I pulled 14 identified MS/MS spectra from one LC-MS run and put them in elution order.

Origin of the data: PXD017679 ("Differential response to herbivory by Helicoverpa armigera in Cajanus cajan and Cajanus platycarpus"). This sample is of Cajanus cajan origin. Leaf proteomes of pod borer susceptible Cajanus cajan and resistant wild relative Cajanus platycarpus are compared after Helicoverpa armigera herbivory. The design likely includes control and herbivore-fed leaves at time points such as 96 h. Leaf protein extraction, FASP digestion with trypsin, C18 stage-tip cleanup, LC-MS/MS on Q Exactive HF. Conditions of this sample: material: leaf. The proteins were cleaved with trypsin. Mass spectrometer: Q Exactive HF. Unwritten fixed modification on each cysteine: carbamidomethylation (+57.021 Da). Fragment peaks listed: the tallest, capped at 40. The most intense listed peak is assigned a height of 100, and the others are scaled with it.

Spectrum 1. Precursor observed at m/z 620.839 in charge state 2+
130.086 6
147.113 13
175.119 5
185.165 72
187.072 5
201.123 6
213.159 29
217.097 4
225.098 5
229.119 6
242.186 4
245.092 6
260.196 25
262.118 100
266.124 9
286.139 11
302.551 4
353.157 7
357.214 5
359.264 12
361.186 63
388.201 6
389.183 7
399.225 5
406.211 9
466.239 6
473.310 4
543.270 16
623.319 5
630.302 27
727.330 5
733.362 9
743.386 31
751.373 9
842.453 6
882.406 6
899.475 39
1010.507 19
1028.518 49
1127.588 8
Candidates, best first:
* IVEGVLSHQMK | secure, 99%
Chemical formula: C54H93N15O16S
Calculated monoisotopic mass: 1239.6645 Da
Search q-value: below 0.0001
From protein: ERBB-3 BINDING PROTEIN 1 (KK1_029190, A0A151S2S8)
Precursor neutral mass: 1239.663 Da
Annotated peaks: 147.11 is y1; 406.21 is y3; 543.27 is y4; 630.30 is y5; 743.39 is y6; 842.45 is y7; 899.48 is y8; 1028.52 is y9; 1127.59 is y10; 213.16 is b2; 399.23 is b4; 130.09 is y1-NH3; 388.20 is y3-H2O; 389.18 is y3-NH3; 1010.51 is y9-H2O; 185.17 is a2; 187.07 is int(EG); 201.12 is int(LS); 225.10 is int(SH); 229.12 is int(VE); 266.12 is int(HQ); 286.14 is int(VEG); 353.16 is int(SHQ); 357.21 is int(GVLS); 466.24 is int(LSHQ)

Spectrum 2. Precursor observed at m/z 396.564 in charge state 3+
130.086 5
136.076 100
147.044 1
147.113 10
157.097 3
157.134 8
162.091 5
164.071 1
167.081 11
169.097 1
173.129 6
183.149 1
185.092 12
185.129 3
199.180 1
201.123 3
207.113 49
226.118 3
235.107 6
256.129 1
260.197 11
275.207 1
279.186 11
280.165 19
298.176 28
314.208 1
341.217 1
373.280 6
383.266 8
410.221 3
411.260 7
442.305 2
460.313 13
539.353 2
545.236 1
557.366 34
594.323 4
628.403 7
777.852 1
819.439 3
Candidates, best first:
* AIIAPQFGDKK | probable, 90%
Chemical formula: C55H90N14O15
Calculated monoisotopic mass: 1186.6710 Da
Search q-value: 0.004
From protein: Agmatine deiminase (KK1_002990, A0A151SPM6)
Precursor neutral mass: 1186.670 Da
Annotated peaks: 147.11 is y1; 275.21 is y2; 594.32 is y5; 819.44 is y7; 410.22 is y7 2+; 185.13 is b2; 130.09 is y1-NH3; 157.13 is a2

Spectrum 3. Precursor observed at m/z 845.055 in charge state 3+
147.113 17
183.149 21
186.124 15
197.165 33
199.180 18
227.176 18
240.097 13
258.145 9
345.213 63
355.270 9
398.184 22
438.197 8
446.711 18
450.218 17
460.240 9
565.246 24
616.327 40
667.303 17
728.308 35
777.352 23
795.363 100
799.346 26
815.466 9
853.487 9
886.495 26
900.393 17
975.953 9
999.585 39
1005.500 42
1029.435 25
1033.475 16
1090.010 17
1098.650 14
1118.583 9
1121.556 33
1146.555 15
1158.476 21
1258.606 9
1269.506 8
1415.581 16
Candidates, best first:
* PPQDTQQPLLEQEETAYDSSEK | secure, 99%
Chemical formula: C107H165N27O44
Calculated monoisotopic mass: 2532.1504 Da
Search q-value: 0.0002
From protein: Metal transporter Nramp3 (KK1_025732, A0A151SCC2)
Precursor neutral mass: 2532.143 Da
Annotated peaks: 147.11 is y1; 450.22 is y4; 565.25 is y5; 728.31 is y6; 799.35 is y7; 900.39 is y8; 1029.44 is y9; 1158.48 is y10; 1415.58 is y12; 438.20 is b4; 667.30 is b6; 795.36 is b7; 1005.50 is b9; 1118.58 is b10; 258.15 is y2-H2O; 1269.51 is y11-NH3; 777.35 is b7-H2O; 199.18 is int(LL-CO); 227.18 is int(LL)
Probable co-eluting peptide: KIIIDTYGGWGAHGGGAFSGKDPTK [z=3] - 345.21 is y3; 355.27 is b3; 460.24 is y4; 1121.56 is y12

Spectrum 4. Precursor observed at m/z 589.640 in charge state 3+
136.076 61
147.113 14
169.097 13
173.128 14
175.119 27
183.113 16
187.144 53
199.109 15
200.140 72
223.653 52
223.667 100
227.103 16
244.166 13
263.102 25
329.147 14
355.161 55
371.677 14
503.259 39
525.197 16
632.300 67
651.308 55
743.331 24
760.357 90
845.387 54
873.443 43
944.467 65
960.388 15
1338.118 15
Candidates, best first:
* NIQPEQLAIQEAQER | probable, 90%
Chemical formula: C74H123N23O27
Calculated monoisotopic mass: 1765.8959 Da
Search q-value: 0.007
From protein: Formation of crista junctions protein 1 (KK1_033244, A0A151RRV1)
Precursor neutral mass: 1765.898 Da
Annotated peaks: 175.12 is y1; 503.26 is y4; 632.30 is y5; 760.36 is y6; 873.44 is y7; 743.33 is y6-NH3; 371.68 is y6-H2O 2+; 200.14 is a2; 199.11 is int(PE-CO); 227.10 is int(PE); 329.15 is int(QEA); 355.16 is int(QPE)

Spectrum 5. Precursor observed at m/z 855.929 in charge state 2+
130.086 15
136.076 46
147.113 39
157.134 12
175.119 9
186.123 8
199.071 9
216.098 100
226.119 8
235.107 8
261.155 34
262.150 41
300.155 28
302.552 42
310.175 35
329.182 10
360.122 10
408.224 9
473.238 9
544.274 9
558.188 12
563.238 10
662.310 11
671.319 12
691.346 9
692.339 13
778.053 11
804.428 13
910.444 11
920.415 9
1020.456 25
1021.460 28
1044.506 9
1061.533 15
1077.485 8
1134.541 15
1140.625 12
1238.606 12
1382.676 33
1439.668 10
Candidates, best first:
* TNLPSHQELFAYYK | secure, 99%
Chemical formula: C80H115N19O23
Calculated monoisotopic mass: 1709.8413 Da
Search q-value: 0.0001
From protein: glutathione transferase (KK1_035723, A0A151RJV4)
Precursor neutral mass: 1709.843 Da
Annotated peaks: 147.11 is y1; 310.18 is y2; 473.24 is y3; 544.27 is y4; 691.35 is y5; 804.43 is y6; 1061.53 is y8; 1382.68 is y11; 216.10 is b2; 329.18 is b3; 1238.61 is b11; 130.09 is y1-NH3; 1044.51 is y8-NH3; 199.07 is b2-NH3; 408.22 is b4-H2O; 692.34 is b12-H2O 2+; 235.11 is int(AY); 136.08 is imm(Y)

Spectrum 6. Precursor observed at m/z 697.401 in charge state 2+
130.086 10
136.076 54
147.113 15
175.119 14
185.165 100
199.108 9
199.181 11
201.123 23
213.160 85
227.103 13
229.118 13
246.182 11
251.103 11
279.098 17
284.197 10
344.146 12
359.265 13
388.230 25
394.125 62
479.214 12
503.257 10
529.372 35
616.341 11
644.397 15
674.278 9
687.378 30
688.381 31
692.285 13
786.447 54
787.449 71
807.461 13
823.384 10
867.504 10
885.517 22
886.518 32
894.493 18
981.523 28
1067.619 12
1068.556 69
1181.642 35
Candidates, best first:
* VLLSSSYDGLIVK | secure, 99%
Chemical formula: C64H108N14O20
Calculated monoisotopic mass: 1392.7864 Da
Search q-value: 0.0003
From protein: 66 kDa stress protein (KK1_023812, A0A151TK89)
Precursor neutral mass: 1392.787 Da
Annotated peaks: 147.11 is y1; 246.18 is y2; 359.27 is y3; 529.37 is y5; 644.40 is y6; 807.46 is y7; 894.49 is y8; 981.52 is y9; 1068.56 is y10; 1181.64 is y11; 213.16 is b2; 130.09 is y1-NH3; 185.17 is a2; 201.12 is int(LS); 251.10 is int(SY); 279.10 is int(YD); 284.20 is int(GLI); 136.08 is imm(Y)

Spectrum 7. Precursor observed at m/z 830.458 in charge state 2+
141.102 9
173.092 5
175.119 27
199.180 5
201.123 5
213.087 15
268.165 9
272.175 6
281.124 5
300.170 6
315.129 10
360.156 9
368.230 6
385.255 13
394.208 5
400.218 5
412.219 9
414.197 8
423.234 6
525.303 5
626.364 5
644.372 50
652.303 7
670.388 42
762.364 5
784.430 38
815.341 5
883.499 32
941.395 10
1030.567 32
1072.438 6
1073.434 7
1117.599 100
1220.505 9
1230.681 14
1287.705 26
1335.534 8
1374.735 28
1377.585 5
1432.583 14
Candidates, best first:
* ATLSGISFVNPSTPIR | secure, 99%
Chemical formula: C74H122N20O23
Calculated monoisotopic mass: 1658.8992 Da
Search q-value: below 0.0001
From protein: Monocopper oxidase-like protein SKU5 (KK1_001610, A0A151SKS9)
Precursor neutral mass: 1658.901 Da
Annotated peaks: 175.12 is y1; 385.26 is y3; 670.39 is y6; 784.43 is y7; 883.50 is y8; 1030.57 is y9; 1117.60 is y10; 1230.68 is y11; 1287.71 is y12; 1374.74 is y13; 173.09 is b2; 368.23 is y3-NH3; 268.17 is b3-H2O; 412.22 is b5-H2O; 525.30 is b6-H2O; 201.12 is int(LS)

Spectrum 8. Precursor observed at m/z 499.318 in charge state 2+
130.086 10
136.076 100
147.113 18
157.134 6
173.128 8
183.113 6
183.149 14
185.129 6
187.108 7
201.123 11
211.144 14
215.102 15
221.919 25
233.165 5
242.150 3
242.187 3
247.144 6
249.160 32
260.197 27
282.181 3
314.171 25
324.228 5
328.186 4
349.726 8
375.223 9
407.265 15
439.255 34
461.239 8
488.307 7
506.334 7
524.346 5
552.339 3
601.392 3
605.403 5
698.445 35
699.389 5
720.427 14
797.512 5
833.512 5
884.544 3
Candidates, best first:
* LSVPIIDLK | secure, 99%
Chemical formula: C47H84N10O13
Calculated monoisotopic mass: 996.6219 Da
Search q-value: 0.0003
Precursor neutral mass: 996.621 Da
Annotated peaks: 147.11 is y1; 260.20 is y2; 375.22 is y3; 488.31 is y4; 601.39 is y5; 698.45 is y6; 349.73 is y6 2+; 797.51 is y7; 884.54 is y8; 201.12 is b2; 130.09 is y1-NH3; 242.19 is y2-H2O; 183.11 is b2-H2O; 282.18 is b3-H2O; 605.40 is b6-H2O; 720.43 is b7-H2O; 833.51 is b8-H2O; 173.13 is a2; 324.23 is int(PII); 439.26 is int(PIID); 552.34 is int(PIIDL)

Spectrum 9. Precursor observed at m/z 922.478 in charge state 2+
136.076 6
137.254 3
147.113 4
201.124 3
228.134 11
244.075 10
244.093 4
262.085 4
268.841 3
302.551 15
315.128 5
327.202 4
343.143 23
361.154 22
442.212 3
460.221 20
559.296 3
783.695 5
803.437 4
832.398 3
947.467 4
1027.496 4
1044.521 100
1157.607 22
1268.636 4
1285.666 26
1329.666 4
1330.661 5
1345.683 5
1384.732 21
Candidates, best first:
* CTVVVQIPGWSGLSNAR | probable, 90%
Chemical formula: C80H130N24O24S
Calculated monoisotopic mass: 1842.9411 Da
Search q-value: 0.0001
From protein: CREG-like beta-barrel domain-containing protein (KK1_034145, A0A151RP72)
Precursor neutral mass: 1842.941 Da
Annotated peaks: 947.47 is y9; 1044.52 is y10; 1157.61 is y11; 1285.67 is y12; 1384.73 is y13; 262.09 is b2; 361.15 is b3; 460.22 is b4; 559.30 is b5; 1027.50 is y10-NH3; 1268.64 is y12-NH3; 244.08 is b2-H2O; 343.14 is b3-H2O; 442.21 is b4-H2O; 201.12 is int(TV); 228.13 is int(VQ); 327.20 is int(VVQ)

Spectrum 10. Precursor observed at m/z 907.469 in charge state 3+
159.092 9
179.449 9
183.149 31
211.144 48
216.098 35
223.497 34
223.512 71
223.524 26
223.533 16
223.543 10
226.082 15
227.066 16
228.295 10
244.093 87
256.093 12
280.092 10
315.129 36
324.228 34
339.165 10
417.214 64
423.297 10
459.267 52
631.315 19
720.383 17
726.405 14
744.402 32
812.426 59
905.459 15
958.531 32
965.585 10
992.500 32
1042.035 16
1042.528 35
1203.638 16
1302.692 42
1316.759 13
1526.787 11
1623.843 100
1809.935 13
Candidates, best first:
* NEAPLLVSSWPSHGSSITIIGDNGLR | secure, 99%
Chemical formula: C119H190N34O39
Calculated monoisotopic mass: 2719.3929 Da
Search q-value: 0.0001
From protein: Geranylgeranyl transferase type-2 subunit alpha (KK1_010923, A0A151TX80)
Precursor neutral mass: 2719.385 Da
Annotated peaks: 459.27 is y4; 631.32 is y6; 744.40 is y7; 958.53 is y9; 1302.69 is y13; 720.38 is y14 2+; 1526.79 is y15; 1623.84 is y16; 812.43 is y16 2+; 1809.94 is y17; 905.46 is y17 2+; 992.50 is y19 2+; 1042.04 is y20 2+; 1203.64 is y23 2+; 244.09 is b2; 315.13 is b3; 226.08 is b2-H2O; 227.07 is b2-NH3; 216.10 is a2; 183.15 is int(PL-CO); 211.14 is int(PL); 324.23 is int(PLL); 423.30 is int(PLLV); 159.09 is imm(W); 1042.53 is y20 2+ iso1

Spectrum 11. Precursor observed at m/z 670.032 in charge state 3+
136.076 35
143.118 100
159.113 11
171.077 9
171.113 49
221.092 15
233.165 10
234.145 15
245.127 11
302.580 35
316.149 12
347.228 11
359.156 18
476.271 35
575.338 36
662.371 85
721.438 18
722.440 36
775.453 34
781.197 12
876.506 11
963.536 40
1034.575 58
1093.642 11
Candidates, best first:
* AVSSTTINSLASTLSVELSK | secure, 99%
Chemical formula: C85H150N22O33
Calculated monoisotopic mass: 2007.0736 Da
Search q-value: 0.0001
From protein: Chalcone-flavonone isomerase family protein (KK1_024325, A0A151SGB9)
Precursor neutral mass: 2007.074 Da
Annotated peaks: 234.15 is y2; 347.23 is y3; 476.27 is y4; 575.34 is y5; 662.37 is y6; 775.45 is y7; 876.51 is y8; 963.54 is y9; 1034.58 is y10; 171.11 is b2; 143.12 is a2; 316.15 is int(SVE)

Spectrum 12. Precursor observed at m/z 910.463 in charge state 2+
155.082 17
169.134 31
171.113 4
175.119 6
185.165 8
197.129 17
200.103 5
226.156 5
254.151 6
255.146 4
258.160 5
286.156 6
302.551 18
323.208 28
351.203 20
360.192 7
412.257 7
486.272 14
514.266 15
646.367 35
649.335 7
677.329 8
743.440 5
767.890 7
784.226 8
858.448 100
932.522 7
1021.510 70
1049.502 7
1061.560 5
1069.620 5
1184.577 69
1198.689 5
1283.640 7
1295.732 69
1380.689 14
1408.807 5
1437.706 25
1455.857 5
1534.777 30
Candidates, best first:
* VWPGPVYYPDFLNPR | secure, 99%
Chemical formula: C90H122N20O21
Calculated monoisotopic mass: 1818.9093 Da
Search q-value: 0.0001
Precursor neutral mass: 1818.911 Da
Annotated peaks: 175.12 is y1; 646.37 is y5; 858.45 is y7; 1021.51 is y8; 1184.58 is y9; 1283.64 is y10; 1380.69 is y11; 1437.71 is y12; 1534.78 is y13; 767.89 is y13 2+; 286.16 is b2; 255.15 is y2-NH3; 258.16 is a2; 155.08 is int(PG); 169.13 is int(PV-CO); 197.13 is int(PV); 254.15 is int(GPV); 351.20 is int(PGPV); 360.19 is int(PVY); 514.27 is int(PGPVY); 677.33 is int(PGPVYY)

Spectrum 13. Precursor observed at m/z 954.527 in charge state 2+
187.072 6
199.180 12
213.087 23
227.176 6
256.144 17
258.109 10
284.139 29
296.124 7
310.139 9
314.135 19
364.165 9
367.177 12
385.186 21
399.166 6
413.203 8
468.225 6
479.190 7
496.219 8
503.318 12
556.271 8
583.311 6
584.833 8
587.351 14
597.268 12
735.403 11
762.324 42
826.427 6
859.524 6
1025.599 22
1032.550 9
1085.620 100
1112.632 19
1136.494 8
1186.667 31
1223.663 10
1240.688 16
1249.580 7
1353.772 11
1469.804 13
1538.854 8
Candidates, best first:
* LLPDPWTPESGLVTAALK | probable, 90%
Chemical formula: C89H142N20O26
Calculated monoisotopic mass: 1907.0404 Da
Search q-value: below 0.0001
From protein: Long-chain-fatty-acid--CoA ligase 3 (KK1_026471, A0A151SA95)
Precursor neutral mass: 1907.039 Da
Annotated peaks: 503.32 is y5; 859.52 is y9; 1085.62 is y11; 1186.67 is y12; 1469.80 is y14; 735.40 is y14 2+; 227.18 is b2; 584.83 is y12-H2O 2+; 199.18 is a2; 296.12 is int(PES-H2O); 310.14 is int(PDP); 314.14 is int(PES); 367.18 is int(PWT-H2O); 385.19 is int(PWT); 399.17 is int(DPW); 496.22 is int(PDPW); 583.31 is int(PESGLV); 597.27 is int(PDPWT)

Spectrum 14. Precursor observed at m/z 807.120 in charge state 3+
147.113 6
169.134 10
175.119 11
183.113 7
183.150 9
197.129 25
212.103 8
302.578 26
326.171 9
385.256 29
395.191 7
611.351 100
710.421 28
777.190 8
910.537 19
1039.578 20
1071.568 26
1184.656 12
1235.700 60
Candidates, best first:
* ESGLKLELSNIPVESLVPEPLR | probable, 90%
Chemical formula: C108H183N27O35
Calculated monoisotopic mass: 2418.3370 Da
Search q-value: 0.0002
From protein: Homoserine dehydrogenase catalytic domain-containing protein (KK1_003400, A0A151SQY2)
Precursor neutral mass: 2418.338 Da
Annotated peaks: 175.12 is y1; 385.26 is y3; 611.35 is y5; 710.42 is y6; 910.54 is y8; 1039.58 is y9; 1235.70 is y11; 1071.57 is b10; 1184.66 is b11; 169.13 is int(PV-CO); 197.13 is int(PV); 326.17 is int(PVE)